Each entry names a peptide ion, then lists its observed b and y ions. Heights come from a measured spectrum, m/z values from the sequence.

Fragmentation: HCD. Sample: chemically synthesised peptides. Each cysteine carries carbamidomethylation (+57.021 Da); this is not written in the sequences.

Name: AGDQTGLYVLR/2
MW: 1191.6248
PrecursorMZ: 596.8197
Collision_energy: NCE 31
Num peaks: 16
129.066 100 b2
175.119 170 y1
244.093 350 b3
288.203 180 y2
372.151 70 b4
387.271 190 y3
473.199 60 b5
475.277 10 y8^2+
550.335 490 y4
643.305 20 b7
663.419 160 y5
720.440 999 y6
821.488 789 y7
949.547 110 y8
1064.573 40 y9
1121.595 30 y10

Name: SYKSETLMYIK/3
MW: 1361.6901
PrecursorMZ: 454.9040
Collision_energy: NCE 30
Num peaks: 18
147.113 789 y1
251.103 80 b2
260.197 599 y2
277.654 30 y4^2+
348.664 30 b6^2+
379.198 30 b3
423.260 519 y3
449.241 20 y7^2+
466.230 70 b4
554.301 999 y4
556.805 120 y9^2+
595.272 150 b5
667.385 230 y5
696.320 390 b6
768.432 60 y6
809.404 200 b7
940.444 20 b8
984.507 110 y8

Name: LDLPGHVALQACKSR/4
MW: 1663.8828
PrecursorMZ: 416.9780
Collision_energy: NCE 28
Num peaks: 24
175.119 20 y1
229.118 180 b2
262.151 40 y2
275.642 30 y4^2+
311.160 30 y5^2+
375.190 20 y6^2+
390.246 60 y3
390.545 190 y10^3+
409.552 80 y11^3+
431.732 50 y7^2+
441.903 999 y12^3+
467.250 120 y8^2+
479.598 110 y13^3+
516.785 140 y9^2+
517.940 30 y14^3+
550.277 110 y4
585.314 120 y10^2+
613.825 190 y11^2+
621.314 170 y5
662.351 420 y12^2+
749.372 80 y6
862.456 40 y7
933.493 100 y8
1032.562 40 y9

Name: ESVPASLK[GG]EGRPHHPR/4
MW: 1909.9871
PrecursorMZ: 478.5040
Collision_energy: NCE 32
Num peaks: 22
175.119 90 y1
205.119 40 y3^2+
217.082 90 b2
272.172 110 y2
286.160 20 y7^3+
400.225 70 y6^2+
409.231 40 y3
409.887 40 y9^3+
428.736 230 y7^2+
447.581 70 y10^3+
476.592 110 y11^3+
493.257 290 y8^2+
500.271 150 y12^3+
532.622 999 y13^3+
614.326 410 y9^2+
643.342 100 y5
670.868 200 y10^2+
714.384 839 y11^2+
749.903 739 y12^2+
798.429 120 y13^2+
799.443 40 y6
856.465 30 y7

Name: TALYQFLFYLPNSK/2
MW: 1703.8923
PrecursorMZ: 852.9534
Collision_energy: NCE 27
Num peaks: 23
147.113 10 y1
173.092 220 b2
234.145 40 y2
286.176 370 b3
348.188 40 y3
445.241 999 y4
449.239 90 b4
558.325 330 y5
577.298 70 b5
628.837 20 y10^2+
710.369 30 y11^2+
721.388 320 y6
724.366 110 b6
837.451 70 b7
868.456 500 y7
981.540 390 y8
984.519 70 b8
1128.609 450 y9
1147.582 60 b9
1256.667 260 y10
1260.666 30 b10
1419.731 130 y11
1532.815 20 y12

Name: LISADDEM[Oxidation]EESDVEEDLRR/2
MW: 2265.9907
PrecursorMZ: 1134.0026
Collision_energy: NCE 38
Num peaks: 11
175.119 999 y1
227.175 350 b2
314.207 180 b3
444.304 699 y3
500.271 90 b5
559.775 270 y9^2+
615.298 130 b6
624.297 100 y10^2+
688.818 210 y11^2+
744.341 180 b7
916.485 280 y7

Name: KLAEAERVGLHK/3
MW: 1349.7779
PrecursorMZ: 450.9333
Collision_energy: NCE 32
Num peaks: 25
147.113 428 y1
242.186 71 b2
284.172 268 y2
313.223 36 b3
355.227 36 y6^2+
397.256 18 y3
399.727 36 b7^2+
442.266 36 b4
454.277 71 y4
455.267 161 y8^2+
477.772 54 b9^2+
519.788 161 y9^2+
534.314 71 b10^2+
553.346 54 y5
555.307 999 y10^2+
602.844 339 b11^2+
611.849 749 y11^2+
709.447 54 y6
798.447 196 b7
838.489 54 y7
909.526 143 y8
954.537 18 b9
1038.569 107 y9
1067.621 54 b10
1109.606 71 y10

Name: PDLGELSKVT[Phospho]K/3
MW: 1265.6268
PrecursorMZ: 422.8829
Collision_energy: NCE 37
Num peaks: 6
147.113 370 y1
213.087 999 b2
326.171 320 b3
383.193 310 b4
512.235 450 b5
625.319 60 b6

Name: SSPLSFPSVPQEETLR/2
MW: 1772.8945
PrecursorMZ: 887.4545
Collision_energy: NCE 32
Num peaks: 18
175.119 30 y1
272.124 30 b3
385.208 40 b4
389.251 20 y3
472.240 20 b5
518.293 20 y4
578.304 20 y10^2+
619.309 20 b6
647.336 10 y5
651.838 20 y11^2+
800.422 20 y14^2+
872.447 380 y7
971.516 30 y8
1058.548 70 y9
1155.600 999 y10
1302.669 150 y11
1389.701 170 y12
1502.785 20 y13

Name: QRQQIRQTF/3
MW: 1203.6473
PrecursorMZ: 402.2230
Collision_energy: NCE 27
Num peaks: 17
166.086 519 y1
267.134 70 y2
271.146 50 b4^2+
285.167 50 b2
327.688 20 b5^2+
405.738 230 b6^2+
413.226 130 b3
460.751 40 y7^2+
469.768 440 b7^2+
520.291 999 b8^2+
538.802 110 y8^2+
541.284 150 b4
551.294 320 y4
654.368 20 b5
664.378 110 y5
792.436 30 y6
920.495 20 y7

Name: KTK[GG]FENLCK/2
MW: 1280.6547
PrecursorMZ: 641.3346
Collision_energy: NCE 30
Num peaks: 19
147.113 509 y1
230.150 100 b2
307.143 999 y2
420.228 180 y3
431.725 60 b6^2+
472.288 80 b3
488.267 170 b7^2+
526.763 100 y7^2+
534.270 240 y4
568.282 60 b8^2+
577.287 230 y8^2+
663.313 190 y5
748.399 160 b5
810.381 420 y6
862.442 280 b6
975.526 599 b7
1052.519 410 y7
1135.556 440 b8
1153.567 699 y8

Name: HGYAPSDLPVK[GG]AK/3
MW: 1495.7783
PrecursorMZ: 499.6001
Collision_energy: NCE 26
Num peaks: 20
147.113 20 y1
195.088 20 b2
263.624 20 b5^2+
307.140 20 b6^2+
328.708 689 y5^2+
358.151 30 b3
364.654 60 b7^2+
385.250 50 y6^2+
421.196 20 b8^2+
429.188 250 b4
442.764 20 y7^2+
460.288 90 y3
559.356 100 y4
613.273 40 b6
651.856 50 y11^2+
656.409 999 y5
728.300 959 b7
769.493 30 y6
841.384 270 b8
884.520 20 y7

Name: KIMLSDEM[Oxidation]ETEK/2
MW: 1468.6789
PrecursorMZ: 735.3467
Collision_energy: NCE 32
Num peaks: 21
147.113 219 y1
242.186 292 b2
276.155 122 y2
373.227 219 b3
377.203 268 y3
486.311 171 b4
506.246 146 y4
573.343 49 b5
653.281 146 y5
688.370 122 b6
782.324 219 y6
817.412 49 b7
897.351 195 y7
964.448 24 b8
984.383 756 y8
1093.490 49 b9
1097.467 512 y9
1194.538 24 b10
1228.507 999 y10
1323.581 73 b11
1341.591 268 y11